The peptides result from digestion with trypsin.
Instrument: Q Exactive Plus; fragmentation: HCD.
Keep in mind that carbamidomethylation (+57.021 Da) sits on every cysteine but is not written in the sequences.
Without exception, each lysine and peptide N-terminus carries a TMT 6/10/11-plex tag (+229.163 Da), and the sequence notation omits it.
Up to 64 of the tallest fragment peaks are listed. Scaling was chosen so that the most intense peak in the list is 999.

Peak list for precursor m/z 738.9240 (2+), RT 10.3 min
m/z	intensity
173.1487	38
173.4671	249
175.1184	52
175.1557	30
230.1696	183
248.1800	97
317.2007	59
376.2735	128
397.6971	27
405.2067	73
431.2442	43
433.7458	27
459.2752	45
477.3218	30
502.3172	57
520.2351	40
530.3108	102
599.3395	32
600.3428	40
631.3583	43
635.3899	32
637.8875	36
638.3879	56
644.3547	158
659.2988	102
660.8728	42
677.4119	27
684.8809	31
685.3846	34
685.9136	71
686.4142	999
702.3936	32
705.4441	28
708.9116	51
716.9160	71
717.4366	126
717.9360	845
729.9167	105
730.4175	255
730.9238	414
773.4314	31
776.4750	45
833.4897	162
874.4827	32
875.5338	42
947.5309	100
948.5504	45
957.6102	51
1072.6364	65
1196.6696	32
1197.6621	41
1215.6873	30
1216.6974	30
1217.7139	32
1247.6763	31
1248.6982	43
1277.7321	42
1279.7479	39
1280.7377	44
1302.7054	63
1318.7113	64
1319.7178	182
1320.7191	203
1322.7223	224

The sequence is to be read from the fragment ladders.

With m/z 738.9240 and charge 2+, the precursor has a neutral mass of 1475.833 Da.

The y ladder begins at 19.018 (water plus a proton) and is read from the C-terminus:
y1 376.2735: +357.2557 = K(+229.16)
y2 477.3218: +101.0483 = T
y4 635.3899: +158.0681 = a gap, perhaps A + S, or G + T
y6 833.4897: +198.0998 = a gap, perhaps P + T
y7 947.5309: +114.0412 = N
Intact peptide (MH+) less the final y ion: 529.31 = an open gap

Reading from the N-terminal end, the b series starts at a proton (1.007):
b1 317.2007: +316.1934 = S with the terminal +229.16
b2 431.2442: +114.0435 = N
b3 530.3108: +99.0666 = V
b4 644.3547: +114.0439 = N

Reading, N- to C-terminus: SNVN[198.0998][158.0681]TK (unresolved stretches are given as masses).

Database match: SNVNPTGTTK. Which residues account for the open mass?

198.0998 Da is PT, whose residues add up to 198.100.
158.0681 Da is GT, whose residues add up to 158.069.
Total: 1475.835 Da calculated, 1475.833 Da from the precursor.

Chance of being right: 99%
Explained peaks: 230.1696 is tag ion, 317.2007 is b(1), 376.2735 is y(1), 431.2442 is b(2), 477.3218 is y(2), 502.3172 is a(3), 530.3108 is b(3), 635.3899 is y(4), 644.3547 is b(4), 729.9167 is prec-H2O^2+, 833.4897 is y(6), 947.5309 is y(7)